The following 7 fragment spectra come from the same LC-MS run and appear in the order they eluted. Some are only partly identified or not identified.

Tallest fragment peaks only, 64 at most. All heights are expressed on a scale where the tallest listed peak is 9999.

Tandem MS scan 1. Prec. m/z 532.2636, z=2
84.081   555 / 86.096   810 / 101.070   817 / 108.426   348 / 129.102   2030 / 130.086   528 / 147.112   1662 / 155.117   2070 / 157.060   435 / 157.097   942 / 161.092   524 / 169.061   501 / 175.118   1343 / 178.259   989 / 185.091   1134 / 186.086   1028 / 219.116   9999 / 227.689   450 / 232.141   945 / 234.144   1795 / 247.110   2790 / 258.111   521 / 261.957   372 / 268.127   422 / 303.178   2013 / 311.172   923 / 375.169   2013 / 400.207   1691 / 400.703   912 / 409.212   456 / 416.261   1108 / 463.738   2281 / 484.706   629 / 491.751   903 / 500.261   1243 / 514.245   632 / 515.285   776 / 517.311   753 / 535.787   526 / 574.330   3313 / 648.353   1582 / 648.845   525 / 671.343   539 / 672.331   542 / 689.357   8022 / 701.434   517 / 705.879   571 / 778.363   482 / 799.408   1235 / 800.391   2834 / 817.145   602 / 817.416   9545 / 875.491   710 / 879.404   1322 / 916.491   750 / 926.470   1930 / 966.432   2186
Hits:
1. M[+15.9949]INDGNQKK 80%
Explained peaks: 84.081 imm K-NH3, 86.096 imm L/I, 101.070 imm Q, 129.102 y(1)-H2O, 130.086 y(1)-NH3, 147.112 y(1), 311.172 b(3)-CH4SO, 375.169 b(3), 500.261 p-CH4SO++, 517.311 y(4), 574.330 y(5), 671.343 y(6)-H2O, 672.331 y(6)-NH3, 689.357 y(6), 916.491 y(8)

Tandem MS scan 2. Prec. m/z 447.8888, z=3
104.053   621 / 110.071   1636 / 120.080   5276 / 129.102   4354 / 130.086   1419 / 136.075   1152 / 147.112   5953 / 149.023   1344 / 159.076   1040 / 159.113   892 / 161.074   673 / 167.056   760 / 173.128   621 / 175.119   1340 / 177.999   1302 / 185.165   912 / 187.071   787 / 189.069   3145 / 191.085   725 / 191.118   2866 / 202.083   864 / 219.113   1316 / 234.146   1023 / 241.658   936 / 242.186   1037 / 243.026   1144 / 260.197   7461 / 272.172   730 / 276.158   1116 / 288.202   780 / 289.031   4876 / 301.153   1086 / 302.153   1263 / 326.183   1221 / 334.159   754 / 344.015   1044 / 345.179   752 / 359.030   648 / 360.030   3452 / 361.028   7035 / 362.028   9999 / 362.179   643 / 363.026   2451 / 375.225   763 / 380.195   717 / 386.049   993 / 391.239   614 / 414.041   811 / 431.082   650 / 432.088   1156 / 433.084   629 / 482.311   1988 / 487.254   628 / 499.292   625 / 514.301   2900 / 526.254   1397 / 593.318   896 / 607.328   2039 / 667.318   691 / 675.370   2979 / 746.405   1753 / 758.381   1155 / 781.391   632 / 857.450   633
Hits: unknown

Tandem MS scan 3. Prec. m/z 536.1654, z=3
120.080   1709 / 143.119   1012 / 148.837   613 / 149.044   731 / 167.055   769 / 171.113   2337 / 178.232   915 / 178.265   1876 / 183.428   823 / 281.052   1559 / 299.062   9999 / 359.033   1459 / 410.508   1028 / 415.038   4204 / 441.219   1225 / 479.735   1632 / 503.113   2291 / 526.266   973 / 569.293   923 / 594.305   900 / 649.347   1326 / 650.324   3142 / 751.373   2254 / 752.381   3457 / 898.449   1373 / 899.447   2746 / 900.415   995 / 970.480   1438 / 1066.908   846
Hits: no reliable match

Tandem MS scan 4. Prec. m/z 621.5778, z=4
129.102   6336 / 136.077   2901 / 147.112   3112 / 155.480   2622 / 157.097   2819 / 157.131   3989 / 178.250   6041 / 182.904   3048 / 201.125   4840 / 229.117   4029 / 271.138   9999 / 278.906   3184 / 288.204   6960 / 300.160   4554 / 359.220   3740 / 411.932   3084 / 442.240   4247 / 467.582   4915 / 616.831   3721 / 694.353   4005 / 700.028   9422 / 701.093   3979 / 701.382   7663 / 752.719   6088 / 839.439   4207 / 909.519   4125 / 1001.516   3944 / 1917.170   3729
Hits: no peptide assigned

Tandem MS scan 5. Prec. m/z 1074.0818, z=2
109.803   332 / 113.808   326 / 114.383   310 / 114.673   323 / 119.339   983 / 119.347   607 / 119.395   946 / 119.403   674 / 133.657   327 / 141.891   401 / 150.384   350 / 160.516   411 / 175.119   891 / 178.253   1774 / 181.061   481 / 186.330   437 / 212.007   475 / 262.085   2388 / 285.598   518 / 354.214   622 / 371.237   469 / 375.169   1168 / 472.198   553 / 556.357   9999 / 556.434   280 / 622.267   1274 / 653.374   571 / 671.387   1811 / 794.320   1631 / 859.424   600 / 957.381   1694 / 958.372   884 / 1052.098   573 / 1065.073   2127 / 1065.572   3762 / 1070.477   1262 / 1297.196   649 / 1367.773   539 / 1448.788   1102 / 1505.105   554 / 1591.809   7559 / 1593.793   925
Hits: no confident match

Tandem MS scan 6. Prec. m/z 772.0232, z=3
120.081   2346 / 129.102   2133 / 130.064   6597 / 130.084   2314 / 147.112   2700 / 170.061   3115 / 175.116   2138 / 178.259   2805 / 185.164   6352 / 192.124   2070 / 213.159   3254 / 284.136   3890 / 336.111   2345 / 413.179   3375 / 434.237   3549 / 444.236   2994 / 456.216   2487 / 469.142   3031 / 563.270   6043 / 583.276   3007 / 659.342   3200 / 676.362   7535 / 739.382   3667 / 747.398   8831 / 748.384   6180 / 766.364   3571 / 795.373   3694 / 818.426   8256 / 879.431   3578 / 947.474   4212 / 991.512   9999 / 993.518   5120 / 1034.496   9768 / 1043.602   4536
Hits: none found

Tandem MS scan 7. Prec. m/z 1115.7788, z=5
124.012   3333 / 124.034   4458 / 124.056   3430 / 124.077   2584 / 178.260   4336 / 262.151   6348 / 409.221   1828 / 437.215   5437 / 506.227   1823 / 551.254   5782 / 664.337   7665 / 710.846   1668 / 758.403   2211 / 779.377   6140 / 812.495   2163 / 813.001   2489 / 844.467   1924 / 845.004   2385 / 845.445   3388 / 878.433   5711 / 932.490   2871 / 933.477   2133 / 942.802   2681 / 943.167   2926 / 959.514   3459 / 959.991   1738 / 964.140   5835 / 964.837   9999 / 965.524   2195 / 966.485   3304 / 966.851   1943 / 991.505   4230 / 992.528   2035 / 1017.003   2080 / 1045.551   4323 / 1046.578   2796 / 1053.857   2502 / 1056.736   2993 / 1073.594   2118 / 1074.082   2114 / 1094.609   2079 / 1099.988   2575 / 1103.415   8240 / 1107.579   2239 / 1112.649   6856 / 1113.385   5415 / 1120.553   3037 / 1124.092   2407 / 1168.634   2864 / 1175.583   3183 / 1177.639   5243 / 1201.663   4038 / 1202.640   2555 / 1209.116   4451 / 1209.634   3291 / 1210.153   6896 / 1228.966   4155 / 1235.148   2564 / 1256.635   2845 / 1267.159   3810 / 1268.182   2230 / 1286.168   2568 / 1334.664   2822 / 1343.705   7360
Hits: none found

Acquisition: Proteolytic enzyme: trypsin. Fragmentation by HCD.